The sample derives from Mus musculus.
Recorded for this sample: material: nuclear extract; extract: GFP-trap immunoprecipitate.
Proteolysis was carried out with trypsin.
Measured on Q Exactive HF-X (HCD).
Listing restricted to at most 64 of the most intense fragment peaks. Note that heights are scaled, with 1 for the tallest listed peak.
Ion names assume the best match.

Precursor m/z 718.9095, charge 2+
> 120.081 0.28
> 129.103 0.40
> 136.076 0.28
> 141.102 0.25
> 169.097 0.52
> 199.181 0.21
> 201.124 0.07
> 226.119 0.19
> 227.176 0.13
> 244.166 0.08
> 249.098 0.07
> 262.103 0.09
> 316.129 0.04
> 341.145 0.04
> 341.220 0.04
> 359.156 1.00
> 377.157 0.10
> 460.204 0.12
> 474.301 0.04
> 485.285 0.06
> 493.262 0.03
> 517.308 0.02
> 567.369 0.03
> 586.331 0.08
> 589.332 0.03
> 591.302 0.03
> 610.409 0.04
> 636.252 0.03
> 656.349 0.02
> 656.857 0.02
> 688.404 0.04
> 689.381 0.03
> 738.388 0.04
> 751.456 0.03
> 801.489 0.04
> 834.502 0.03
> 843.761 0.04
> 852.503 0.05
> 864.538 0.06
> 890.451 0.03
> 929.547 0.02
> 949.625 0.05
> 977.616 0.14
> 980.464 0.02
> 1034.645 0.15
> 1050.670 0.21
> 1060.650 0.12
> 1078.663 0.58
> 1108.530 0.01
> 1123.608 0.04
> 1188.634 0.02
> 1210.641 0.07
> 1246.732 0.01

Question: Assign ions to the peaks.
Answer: 262.10 is y3 +AGD; 359.16 is y4 +P; 460.20 is y5 +T; 1123.61 is y11; 1210.64 is y12 +S; 227.18 is b2 +LL; 567.37 is b5 +SPR; 751.46 is b7 +PS; 864.54 is b8 +L; 977.62 is b9 +L; 1078.66 is b10 +T; 341.15 is y4-H2O; 1060.65 is b10-H2O; 199.18 is a2; 949.63 is a9; 1050.67 is a10; 141.10 is int. PA-CO; 169.10 is int. PA; 201.12 is int. LS; 226.12 is int. PAG

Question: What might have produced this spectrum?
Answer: LLSPRPSLLTPAGD
Probability: 0.99

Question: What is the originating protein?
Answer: Nuclear receptor corepressor 2 (Ncor2, Q9WU42), residues 936 to 949.

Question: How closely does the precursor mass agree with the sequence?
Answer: Theory gives m/z 718.9090; the error is then +0.7 ppm.